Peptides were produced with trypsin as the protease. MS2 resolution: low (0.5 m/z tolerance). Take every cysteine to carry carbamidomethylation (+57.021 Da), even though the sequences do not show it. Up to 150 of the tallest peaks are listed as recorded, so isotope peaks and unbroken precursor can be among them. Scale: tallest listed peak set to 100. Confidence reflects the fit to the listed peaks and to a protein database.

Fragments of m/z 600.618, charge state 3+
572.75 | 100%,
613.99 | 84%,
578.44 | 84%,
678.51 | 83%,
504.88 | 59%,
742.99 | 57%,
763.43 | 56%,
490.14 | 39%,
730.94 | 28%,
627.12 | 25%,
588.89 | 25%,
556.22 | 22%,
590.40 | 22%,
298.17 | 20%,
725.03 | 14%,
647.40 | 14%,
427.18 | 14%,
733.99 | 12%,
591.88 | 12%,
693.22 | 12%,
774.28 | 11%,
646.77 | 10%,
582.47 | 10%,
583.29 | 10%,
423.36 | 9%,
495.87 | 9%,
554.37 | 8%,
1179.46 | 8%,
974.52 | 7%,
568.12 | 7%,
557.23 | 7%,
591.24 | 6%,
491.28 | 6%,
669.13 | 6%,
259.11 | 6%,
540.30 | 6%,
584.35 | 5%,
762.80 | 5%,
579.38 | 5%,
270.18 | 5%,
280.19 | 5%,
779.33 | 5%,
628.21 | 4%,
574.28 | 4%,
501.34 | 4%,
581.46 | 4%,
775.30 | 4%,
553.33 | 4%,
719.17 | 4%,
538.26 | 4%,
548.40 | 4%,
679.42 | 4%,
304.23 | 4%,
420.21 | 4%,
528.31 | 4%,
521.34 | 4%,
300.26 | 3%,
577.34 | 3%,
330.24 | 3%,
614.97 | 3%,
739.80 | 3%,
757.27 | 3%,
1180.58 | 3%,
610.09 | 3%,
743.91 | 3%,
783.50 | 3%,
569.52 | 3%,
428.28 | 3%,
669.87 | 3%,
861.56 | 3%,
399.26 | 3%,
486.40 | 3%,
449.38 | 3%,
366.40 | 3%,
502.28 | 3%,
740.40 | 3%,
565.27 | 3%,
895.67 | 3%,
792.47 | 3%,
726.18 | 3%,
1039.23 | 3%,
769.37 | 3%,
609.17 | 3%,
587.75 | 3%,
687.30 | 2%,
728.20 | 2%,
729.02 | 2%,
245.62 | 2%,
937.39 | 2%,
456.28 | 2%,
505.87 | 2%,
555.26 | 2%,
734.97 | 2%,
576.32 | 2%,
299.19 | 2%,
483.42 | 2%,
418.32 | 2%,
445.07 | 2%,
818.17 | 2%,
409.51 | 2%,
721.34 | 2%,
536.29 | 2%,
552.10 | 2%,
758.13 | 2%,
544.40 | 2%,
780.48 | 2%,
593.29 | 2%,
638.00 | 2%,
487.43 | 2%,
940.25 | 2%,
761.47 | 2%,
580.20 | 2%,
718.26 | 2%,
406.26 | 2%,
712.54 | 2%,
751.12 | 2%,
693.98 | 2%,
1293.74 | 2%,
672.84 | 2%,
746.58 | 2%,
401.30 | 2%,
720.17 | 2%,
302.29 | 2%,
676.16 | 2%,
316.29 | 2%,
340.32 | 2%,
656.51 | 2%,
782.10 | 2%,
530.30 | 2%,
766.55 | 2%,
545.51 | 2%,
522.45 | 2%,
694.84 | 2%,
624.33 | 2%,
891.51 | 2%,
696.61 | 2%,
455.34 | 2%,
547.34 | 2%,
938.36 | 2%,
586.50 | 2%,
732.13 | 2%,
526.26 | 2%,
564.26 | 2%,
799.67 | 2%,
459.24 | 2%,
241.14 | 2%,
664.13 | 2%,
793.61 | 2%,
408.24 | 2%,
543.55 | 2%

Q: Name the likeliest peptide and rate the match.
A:
1) EWEEAFYNKLWER (99%)

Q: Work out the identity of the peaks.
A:
304.23  y2
490.14  y3
423.36  y6++
504.88  y7++
578.44  y8++
613.99  y9++
678.51  y10++
742.99  y11++
445.07  b3
574.28  b4
733.99  y11-H2O++
298.17  b2-H2O
427.18  b3-H2O
556.22  b4-H2O
627.12  b5-H2O
774.28  b6-H2O
590.40  b9-H2O++
646.77  b10-H2O++
495.87  y11+++ or y7-H2O++
428.28  b3-H2O isotope
491.28  y3 isotope
557.23  b4-H2O isotope
628.21  b5-H2O isotope
775.30  b6-H2O isotope

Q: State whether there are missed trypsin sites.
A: Missed cleavages: 1; C-terminal to K9.

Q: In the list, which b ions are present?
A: b3 and b4.

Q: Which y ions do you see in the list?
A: y2, y3, y6, y7, y8, y9, y10 and y11.

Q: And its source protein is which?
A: Dynamin-like GTPase OPA1, mitochondrial (CGI_10012557, K1QAA1), residues 647 to 659 (other genes whose proteins hold it: 3).